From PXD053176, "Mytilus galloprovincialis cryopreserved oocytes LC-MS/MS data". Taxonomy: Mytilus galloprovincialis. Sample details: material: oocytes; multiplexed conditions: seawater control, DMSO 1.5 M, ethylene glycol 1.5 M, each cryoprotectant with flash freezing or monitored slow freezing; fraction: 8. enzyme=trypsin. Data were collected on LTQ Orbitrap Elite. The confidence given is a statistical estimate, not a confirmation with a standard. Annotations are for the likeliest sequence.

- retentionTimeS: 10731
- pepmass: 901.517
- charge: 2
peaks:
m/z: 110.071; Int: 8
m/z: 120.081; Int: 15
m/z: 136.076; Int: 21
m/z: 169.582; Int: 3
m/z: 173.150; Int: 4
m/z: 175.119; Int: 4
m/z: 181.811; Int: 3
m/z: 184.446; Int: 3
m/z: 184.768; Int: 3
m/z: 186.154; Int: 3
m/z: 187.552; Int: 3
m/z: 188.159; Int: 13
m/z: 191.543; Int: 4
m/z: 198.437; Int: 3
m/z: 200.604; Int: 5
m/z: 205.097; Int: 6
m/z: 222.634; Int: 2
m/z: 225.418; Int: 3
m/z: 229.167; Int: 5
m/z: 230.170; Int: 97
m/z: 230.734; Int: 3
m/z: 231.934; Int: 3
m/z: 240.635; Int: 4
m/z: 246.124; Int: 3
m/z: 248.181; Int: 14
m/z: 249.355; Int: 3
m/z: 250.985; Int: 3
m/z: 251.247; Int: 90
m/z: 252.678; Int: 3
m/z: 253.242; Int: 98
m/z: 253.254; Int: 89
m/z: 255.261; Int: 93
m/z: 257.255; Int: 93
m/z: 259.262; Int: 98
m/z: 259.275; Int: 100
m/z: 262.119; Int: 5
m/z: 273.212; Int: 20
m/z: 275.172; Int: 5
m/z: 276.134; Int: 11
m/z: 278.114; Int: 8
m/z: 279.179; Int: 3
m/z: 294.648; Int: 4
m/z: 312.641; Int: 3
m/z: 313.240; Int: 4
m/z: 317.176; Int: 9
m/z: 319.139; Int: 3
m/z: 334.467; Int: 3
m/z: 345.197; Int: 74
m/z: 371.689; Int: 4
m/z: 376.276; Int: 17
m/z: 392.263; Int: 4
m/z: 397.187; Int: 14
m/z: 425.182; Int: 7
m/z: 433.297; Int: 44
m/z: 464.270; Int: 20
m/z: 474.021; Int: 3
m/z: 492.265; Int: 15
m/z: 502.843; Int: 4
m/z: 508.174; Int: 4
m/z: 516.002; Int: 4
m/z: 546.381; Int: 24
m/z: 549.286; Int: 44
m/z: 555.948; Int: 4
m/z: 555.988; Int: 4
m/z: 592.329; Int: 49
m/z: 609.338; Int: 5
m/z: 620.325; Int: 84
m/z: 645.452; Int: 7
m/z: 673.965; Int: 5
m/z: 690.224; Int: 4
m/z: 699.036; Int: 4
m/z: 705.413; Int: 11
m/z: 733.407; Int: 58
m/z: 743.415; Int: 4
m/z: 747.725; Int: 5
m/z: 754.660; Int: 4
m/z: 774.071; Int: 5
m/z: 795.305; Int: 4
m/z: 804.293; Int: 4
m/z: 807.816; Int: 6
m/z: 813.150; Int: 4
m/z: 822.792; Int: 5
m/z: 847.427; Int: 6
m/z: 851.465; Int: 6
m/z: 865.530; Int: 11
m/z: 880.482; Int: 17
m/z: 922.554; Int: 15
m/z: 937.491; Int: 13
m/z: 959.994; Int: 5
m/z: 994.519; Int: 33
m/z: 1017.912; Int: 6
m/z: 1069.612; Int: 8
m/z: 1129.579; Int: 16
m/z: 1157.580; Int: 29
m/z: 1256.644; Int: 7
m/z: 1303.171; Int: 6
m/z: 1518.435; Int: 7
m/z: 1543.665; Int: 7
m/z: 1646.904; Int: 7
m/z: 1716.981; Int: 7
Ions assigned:
120.081,imm F
136.076,imm Y
230.170,whole tag
262.119,int FGG
276.134,int FGA
278.114,int GGY
345.197,b1
376.276,y1
425.182,int FGGY
433.297,y2
464.270,a2
492.265,b2
546.381,y3
549.286,b3
592.329,a4
620.325,b4
645.452,y4
705.413,a5
733.407,b5
865.530,y6
880.482,b6
922.554,y7
937.491,b7
994.519,b8
1129.579,a9
1157.580,b9
1256.644,b10
Leading candidate: (tmt)-DFGALFGGYVIGK(tmt)
P(correct): 0.99
Next best: nothing close
Molecular formula: C81[13C]8H134N16[15N]2O21
Theoretical neutral mass: 1801.0180 Da
Bond coverage: 12 of 12
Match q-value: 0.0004
Source protein: OCIA domain-containing protein (MGAL_10B036504, A0A8B6FMU0)
Location: 9-21